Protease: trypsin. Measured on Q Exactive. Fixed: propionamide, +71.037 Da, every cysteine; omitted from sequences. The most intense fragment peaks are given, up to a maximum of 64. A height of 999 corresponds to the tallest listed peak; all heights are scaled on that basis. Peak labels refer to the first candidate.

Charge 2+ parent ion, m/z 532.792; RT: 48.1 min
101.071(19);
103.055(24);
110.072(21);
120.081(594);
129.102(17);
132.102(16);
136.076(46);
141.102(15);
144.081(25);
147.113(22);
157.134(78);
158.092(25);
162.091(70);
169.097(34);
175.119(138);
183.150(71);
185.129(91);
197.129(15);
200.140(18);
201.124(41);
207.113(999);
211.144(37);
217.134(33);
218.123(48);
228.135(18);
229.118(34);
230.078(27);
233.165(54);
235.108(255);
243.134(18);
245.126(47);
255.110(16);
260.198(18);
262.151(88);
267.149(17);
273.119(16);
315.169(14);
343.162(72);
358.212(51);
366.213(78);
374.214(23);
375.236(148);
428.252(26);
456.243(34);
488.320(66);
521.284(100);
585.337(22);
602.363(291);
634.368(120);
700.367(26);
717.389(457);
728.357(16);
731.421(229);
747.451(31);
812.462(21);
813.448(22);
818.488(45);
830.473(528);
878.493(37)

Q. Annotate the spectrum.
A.
- y1+ +R, 175.119
- y2+ +S, 262.151
- y3+ +L, 375.236
- y4+ +I, 488.320
- y5+ +N, 602.363
- y6+ +D, 717.389
- y7+ +L, 830.473
- b2+ +SF, 235.108
- y1-NH3+, 158.092
- y2-NH3+, 245.126
- y3-NH3+, 358.212
- y5-NH3+, 585.337
- y6-NH3+, 700.367
- y7-H2O+, 812.462
- y7-NH3+, 813.448
- a2+, 207.113
- internal NI-CO, 200.140
- internal LS, 201.124
- internal NI, 228.135
- internal LD, 229.118
- internal DN, 230.078
- internal LDN, 343.162
- internal NILS, 428.252
- internal LDNI, 456.243
- immonium F, 120.081

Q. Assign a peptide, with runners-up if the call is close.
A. SFLDNILSR (prob. 99%)

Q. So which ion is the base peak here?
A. m/z 207.113 represents a2+, namely the first 2 residues (SF), charge 1+, minus CO.

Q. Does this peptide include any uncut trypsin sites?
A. No missed cleavages.